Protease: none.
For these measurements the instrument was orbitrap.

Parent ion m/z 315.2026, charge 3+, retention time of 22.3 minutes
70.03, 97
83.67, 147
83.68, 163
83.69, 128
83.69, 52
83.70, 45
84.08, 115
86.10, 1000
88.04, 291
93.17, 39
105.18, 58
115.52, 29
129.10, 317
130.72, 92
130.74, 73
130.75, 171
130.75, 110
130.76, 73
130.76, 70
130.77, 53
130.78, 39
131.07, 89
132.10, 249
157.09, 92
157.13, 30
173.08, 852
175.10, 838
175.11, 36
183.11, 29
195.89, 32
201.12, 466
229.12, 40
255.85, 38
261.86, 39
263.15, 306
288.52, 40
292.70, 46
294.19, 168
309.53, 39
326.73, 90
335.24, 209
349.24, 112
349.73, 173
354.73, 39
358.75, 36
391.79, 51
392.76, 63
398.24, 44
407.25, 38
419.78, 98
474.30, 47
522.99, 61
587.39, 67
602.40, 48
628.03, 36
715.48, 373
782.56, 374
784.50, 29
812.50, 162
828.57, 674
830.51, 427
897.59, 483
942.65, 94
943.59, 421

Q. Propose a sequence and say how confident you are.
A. DLKKKQAL
Estimated probability: 85%
Competing matches: none found

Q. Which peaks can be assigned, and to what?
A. immonium K-NH3 = 84.08, immonium L/I = 86.10, a1 = 88.04, y1 = 132.10, a2 = 201.12, b2 = 229.12, parent-NH3+++ = 309.53, y6-NH3++ = 349.73, b7-NH3++ = 398.24, y5 = 587.39, y6 = 715.48, a7 = 784.50, b7 = 812.50, y7 = 828.57, parent = 943.59

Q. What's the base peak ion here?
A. m/z 86.10 represents immonium L/I, namely the immonium ion of leucine or isoleucine.

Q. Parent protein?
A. Leucine--tRNA ligase, cytoplasmic (LARS1, Q9P2J5), residues 405 to 412.